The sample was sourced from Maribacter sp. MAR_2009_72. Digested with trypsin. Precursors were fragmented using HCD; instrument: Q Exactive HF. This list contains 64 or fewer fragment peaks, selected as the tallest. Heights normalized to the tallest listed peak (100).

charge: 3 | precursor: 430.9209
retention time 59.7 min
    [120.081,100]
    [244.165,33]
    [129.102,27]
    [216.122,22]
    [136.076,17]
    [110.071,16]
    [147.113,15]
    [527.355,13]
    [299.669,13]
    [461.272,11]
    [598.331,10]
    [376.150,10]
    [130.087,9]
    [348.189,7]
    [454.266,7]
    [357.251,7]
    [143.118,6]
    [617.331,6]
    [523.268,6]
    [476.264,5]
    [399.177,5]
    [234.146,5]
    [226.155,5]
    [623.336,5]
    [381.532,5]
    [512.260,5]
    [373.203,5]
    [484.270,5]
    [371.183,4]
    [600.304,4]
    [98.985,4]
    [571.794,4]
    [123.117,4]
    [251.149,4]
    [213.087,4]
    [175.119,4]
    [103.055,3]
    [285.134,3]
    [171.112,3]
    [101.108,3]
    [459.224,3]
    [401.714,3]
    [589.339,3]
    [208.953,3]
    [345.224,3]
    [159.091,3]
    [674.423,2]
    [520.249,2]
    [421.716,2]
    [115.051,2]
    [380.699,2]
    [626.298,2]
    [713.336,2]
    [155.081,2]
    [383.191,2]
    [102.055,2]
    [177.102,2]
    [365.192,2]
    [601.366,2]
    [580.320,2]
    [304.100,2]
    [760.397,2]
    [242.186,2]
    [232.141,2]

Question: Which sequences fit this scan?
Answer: {"KLPDYFGILPK": 0.99}

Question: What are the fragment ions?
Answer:
m/z 147.113: y1
m/z 244.165: y2
m/z 357.251: y3
m/z 527.355: y5
m/z 674.423: y6
m/z 242.186: b2
m/z 454.266: b4
m/z 617.331: b5
m/z 129.102: y1-H2O
m/z 130.087: y1-NH3
m/z 226.155: y2-H2O
m/z 600.304: b5-NH3
m/z 101.108: a1
m/z 589.339: a5
m/z 143.118: int GI-CO
m/z 171.112: int GI
m/z 213.087: int PD
m/z 376.150: int PDY
m/z 120.081: immonium F
m/z 136.076: immonium Y

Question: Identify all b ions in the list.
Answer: b2, b4 and b5.

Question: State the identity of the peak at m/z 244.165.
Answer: At m/z 244.165: y2, corresponding to the last 2 residues (PK), charge 1+.

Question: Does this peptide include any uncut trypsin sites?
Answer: 1: after K1.